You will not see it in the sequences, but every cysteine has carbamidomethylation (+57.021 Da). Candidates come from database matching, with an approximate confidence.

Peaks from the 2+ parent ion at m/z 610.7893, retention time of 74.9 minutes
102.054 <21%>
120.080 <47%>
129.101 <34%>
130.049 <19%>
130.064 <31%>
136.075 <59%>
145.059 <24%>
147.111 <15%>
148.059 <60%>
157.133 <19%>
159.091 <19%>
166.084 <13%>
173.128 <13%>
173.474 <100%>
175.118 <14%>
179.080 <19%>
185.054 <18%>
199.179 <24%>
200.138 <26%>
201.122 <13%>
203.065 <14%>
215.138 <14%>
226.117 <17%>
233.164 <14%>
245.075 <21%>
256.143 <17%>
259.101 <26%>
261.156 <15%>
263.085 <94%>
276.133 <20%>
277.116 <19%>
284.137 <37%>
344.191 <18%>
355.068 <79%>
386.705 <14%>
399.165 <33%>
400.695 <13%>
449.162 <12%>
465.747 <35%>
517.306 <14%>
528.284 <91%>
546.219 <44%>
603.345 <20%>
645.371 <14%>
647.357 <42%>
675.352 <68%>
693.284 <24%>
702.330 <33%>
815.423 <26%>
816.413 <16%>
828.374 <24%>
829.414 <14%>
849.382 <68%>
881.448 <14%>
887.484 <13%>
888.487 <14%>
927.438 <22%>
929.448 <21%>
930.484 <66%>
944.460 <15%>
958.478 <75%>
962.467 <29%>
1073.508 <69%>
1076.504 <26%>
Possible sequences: {"GSNIRFPWDE": "very strong"}
Modified residues: none | Calculated mass: 1219.5622 Da | Matched intensity: 54% | Bonds covered: 8 of 9 | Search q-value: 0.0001 | Measured neutral mass: 1219.564 Da
Annotated peaks:
imm E: 102.05
imm F: 120.08
y(1)-18: 130.05
b(2): 145.06
y(1): 148.06
imm W: 159.09
y(2)-18: 245.08
internal PW-28: 256.14
b(3): 259.10
y(2): 263.09
internal PW: 284.14
b(7)^2: 386.71
internal PWD: 399.17
y(3): 449.16
b(5): 528.28
y(4): 546.22
a(6): 647.36
b(6): 675.35
y(5): 693.28
y(6): 849.38
a(8): 930.48
y(7)-18: 944.46
b(8): 958.48
y(7): 962.47
b(9): 1073.51
y(8): 1076.50

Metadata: Taxon: Labeo rohita. Sample conditions: material: intestine tissue; treatment: vehicle (PBS injection); time: 48 hours post infection. Proteins were digested with trypsin. Instrument: Orbitrap Fusion (fragmentation by HCD).